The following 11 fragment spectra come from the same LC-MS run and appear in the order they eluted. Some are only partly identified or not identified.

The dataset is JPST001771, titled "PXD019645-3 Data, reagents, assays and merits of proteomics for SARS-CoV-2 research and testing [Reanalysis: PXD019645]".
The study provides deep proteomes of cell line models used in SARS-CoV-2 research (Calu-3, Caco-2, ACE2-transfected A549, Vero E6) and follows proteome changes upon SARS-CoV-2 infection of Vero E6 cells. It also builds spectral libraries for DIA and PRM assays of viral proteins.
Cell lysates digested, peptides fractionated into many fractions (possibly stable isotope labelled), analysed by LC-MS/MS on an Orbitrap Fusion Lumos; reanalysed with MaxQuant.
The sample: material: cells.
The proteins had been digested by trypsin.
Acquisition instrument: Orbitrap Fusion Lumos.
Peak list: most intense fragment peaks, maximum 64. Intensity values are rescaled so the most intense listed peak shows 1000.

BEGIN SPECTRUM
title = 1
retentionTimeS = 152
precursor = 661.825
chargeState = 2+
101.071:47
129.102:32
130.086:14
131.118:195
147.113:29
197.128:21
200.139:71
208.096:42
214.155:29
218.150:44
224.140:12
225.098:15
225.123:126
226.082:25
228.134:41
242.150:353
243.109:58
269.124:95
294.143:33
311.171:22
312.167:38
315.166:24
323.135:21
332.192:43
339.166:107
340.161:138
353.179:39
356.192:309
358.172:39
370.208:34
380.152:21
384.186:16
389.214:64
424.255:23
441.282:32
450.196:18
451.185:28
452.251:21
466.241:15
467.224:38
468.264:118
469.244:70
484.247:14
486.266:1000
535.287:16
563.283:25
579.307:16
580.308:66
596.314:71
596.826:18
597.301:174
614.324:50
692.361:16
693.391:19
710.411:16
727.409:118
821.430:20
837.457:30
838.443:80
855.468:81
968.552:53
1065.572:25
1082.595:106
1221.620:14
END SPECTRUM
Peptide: unassigned

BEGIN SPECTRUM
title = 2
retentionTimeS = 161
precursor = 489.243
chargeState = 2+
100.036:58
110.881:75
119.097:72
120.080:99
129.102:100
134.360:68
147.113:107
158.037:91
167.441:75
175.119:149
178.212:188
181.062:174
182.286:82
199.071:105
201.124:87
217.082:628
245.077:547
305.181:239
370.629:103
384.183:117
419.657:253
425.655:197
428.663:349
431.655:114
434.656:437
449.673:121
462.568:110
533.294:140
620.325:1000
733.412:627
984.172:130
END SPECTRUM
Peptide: DEISLDSAK
ID confidence: probable
Modifications: none
Fragment assignments: 129.102 (y1-H2O), 147.113 (y1), 201.124 (y2-NH3), 217.082 (a2), 245.077 (b2), 305.181 (y3), 533.294 (y5), 620.325 (y6), 733.412 (y7)

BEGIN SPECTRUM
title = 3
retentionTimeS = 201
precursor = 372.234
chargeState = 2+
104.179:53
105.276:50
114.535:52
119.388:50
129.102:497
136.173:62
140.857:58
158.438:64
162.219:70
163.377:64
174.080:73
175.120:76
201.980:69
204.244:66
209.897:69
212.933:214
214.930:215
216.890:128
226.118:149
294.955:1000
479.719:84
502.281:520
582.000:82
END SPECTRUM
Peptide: no peptide assigned

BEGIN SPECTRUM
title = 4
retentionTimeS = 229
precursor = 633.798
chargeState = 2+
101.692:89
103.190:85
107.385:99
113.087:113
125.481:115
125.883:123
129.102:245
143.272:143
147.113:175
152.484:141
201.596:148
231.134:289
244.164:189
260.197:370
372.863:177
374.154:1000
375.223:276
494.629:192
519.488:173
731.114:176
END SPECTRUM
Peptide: no peptide assigned

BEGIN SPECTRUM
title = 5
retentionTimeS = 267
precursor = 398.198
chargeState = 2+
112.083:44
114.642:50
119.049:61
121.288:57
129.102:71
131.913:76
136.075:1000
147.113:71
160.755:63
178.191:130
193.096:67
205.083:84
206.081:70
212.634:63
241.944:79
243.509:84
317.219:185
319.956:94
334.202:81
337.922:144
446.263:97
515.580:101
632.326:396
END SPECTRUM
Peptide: YGEEGLK
ID confidence: favoured
Fragment assignments: 129.102 (y1-H2O), 136.075 (immonium Y), 147.113 (y1), 193.096 (a2), 317.219 (y3), 446.263 (y4), 632.326 (y6)

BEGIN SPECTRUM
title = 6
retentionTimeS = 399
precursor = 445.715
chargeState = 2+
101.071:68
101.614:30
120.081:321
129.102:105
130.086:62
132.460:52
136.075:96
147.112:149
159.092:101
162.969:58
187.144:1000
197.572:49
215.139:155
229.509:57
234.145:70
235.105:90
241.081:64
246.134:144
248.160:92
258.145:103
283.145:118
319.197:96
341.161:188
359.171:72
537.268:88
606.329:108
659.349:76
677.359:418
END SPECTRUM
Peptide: unknown

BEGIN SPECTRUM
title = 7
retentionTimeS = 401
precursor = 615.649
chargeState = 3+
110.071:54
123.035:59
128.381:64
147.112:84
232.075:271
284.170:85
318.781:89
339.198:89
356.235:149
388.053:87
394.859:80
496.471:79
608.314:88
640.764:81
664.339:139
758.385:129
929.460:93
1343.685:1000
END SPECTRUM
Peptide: not identified

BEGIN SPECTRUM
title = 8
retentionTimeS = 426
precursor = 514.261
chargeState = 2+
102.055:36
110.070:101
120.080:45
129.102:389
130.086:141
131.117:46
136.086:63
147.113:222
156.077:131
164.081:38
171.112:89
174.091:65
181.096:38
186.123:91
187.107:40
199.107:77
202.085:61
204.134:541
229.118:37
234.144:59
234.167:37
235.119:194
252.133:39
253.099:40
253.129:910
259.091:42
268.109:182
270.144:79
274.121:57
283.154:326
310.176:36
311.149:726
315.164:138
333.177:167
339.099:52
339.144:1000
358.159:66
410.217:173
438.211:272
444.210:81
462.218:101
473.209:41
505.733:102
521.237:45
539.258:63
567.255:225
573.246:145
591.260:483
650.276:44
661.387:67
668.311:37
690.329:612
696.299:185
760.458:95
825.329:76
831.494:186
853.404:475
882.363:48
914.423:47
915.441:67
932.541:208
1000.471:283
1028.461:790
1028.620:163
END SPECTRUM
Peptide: no confident match

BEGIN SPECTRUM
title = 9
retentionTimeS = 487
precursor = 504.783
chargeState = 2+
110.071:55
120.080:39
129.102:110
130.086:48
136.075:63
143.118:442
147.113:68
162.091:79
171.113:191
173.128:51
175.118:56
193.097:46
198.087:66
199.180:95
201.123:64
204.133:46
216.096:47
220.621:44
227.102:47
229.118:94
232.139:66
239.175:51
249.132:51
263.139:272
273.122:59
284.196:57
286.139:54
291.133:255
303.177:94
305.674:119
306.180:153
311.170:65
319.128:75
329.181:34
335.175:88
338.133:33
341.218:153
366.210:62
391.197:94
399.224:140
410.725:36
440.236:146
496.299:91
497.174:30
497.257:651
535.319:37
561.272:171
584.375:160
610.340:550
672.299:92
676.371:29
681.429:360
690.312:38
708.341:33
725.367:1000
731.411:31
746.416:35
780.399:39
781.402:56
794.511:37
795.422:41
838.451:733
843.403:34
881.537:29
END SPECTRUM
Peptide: GLLDLGHAGR
ID confidence: secure
Modifications: none
Fragment assignments: 110.071 (immonium H), 143.118 (a2), 171.113 (b2), 175.118 (y1), 201.123 (internal LD-CO), 229.118 (internal LD), 232.139 (y2), 249.132 (y5++), 284.196 (b3), 286.139 (internal DLG), 303.177 (y3), 305.674 (y6++), 399.224 (b4), 410.725 (y8-H2O++), 440.236 (y4), 497.257 (y5), 610.340 (y6), 708.341 (y7-NH3), 725.367 (y7), 838.451 (y8)

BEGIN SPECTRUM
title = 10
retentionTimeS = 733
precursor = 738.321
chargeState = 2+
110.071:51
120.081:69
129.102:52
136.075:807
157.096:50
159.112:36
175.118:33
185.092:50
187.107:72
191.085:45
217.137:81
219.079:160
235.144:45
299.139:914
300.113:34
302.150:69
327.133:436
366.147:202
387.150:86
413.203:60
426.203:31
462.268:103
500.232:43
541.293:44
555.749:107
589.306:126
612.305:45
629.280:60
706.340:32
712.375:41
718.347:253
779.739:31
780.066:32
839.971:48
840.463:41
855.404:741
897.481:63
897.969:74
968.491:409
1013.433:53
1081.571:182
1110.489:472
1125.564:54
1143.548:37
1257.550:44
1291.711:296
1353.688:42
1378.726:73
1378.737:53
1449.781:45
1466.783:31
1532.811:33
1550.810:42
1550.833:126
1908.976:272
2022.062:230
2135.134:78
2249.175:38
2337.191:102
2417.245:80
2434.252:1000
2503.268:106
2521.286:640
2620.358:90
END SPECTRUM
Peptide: M[Oxidation]AFPC[Carbamidomethyl]FDEPAFK
ID confidence: probable
Modifications: oxidation on M1 and carbamidomethylation on C5
Fragment assignments: 120.081 (immonium F), 129.102 (y1-H2O), 191.085 (a2), 219.079 (b2), 302.150 (b3-CH4SO), 366.147 (b3), 462.268 (y4), 555.749 (y9++), 629.280 (y10++), 706.340 (y6), 1013.433 (y8), 1110.489 (y9), 1257.550 (y10)

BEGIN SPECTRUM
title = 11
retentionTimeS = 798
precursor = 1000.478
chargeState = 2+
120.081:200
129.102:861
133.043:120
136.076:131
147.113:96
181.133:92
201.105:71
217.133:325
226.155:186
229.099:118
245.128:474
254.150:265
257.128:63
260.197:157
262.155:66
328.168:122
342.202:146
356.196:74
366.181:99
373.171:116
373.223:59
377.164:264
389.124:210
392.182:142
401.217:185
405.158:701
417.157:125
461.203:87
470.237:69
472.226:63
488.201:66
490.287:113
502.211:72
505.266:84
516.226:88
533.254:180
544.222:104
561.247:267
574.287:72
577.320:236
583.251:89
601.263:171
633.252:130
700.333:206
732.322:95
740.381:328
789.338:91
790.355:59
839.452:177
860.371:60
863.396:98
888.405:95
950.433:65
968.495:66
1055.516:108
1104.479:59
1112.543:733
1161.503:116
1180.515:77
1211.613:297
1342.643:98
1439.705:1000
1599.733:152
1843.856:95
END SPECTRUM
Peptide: not identified